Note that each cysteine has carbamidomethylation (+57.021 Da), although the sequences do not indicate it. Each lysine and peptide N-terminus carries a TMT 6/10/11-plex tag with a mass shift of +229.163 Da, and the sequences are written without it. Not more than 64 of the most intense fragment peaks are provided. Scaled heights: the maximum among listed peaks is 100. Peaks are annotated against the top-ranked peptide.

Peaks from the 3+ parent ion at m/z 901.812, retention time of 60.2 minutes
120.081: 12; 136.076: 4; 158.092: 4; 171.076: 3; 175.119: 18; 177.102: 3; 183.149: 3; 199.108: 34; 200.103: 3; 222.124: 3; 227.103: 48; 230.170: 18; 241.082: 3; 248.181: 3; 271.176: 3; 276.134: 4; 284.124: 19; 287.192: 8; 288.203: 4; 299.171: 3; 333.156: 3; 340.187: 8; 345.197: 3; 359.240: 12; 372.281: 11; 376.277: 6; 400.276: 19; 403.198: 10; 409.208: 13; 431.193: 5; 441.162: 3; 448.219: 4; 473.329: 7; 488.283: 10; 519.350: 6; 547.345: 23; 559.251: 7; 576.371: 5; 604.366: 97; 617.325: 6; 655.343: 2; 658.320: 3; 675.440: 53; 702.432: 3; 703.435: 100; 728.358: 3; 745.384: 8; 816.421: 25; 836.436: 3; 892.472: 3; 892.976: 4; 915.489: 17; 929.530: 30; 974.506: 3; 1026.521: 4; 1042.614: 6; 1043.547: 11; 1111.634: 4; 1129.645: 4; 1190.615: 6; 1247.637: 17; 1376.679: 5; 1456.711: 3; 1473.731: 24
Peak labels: 175.119 (y1) | 288.203 (y2) | 359.240 (y3) | 488.283 (y4) | 617.325 (y5) | 745.384 (y6) | 816.421 (y7) | 915.489 (y8) | 1043.547 (y9) | 1190.615 (y10) | 1247.637 (y11) | 1376.679 (y12) | 1473.731 (y13) | 287.192 (b1) | 400.276 (b2) | 547.345 (b3) | 604.366 (b4) | 703.435 (b5) | 929.530 (b7) | 1042.614 (b8) | 1129.645 (b9) | 158.092 (y1-NH3) | 271.176 (y2-NH3) | 728.358 (y6-NH3) | 1026.521 (y9-NH3) | 1456.711 (y13-NH3) | 1111.634 (b9-H2O) | 372.281 (a2) | 519.350 (a3) | 576.371 (a4) | 675.440 (a5) | 199.108 (int(TP)) | 200.103 (int(AQ)) | 227.103 (int(PE)) | 276.134 (int(FQ)) | 284.124 (int(PEG)) | 299.171 (int(QVA)) | 333.156 (int(GFQ)) | 340.187 (int(PEL)) | 431.193 (int(PEGF)) | 559.251 (int(PEGFQ)) | 658.320 (int(PEGFQV)) | 120.081 (imm. F) | 230.170 (intact tag)
Suggested sequence: GLFGVPELSTPEGFQVAQEEALR (99%)
Modifications: only the fixed ones; Share of listed intensity explained: 89%; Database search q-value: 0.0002; Taxon: Rattus norvegicus

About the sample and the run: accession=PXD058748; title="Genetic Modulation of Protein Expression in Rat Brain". Sample organism: Rattus norvegicus. Sample details: material: whole brain. Proteolytic enzyme: trypsin. How were the spectra acquired? On Orbitrap Fusion, using HCD.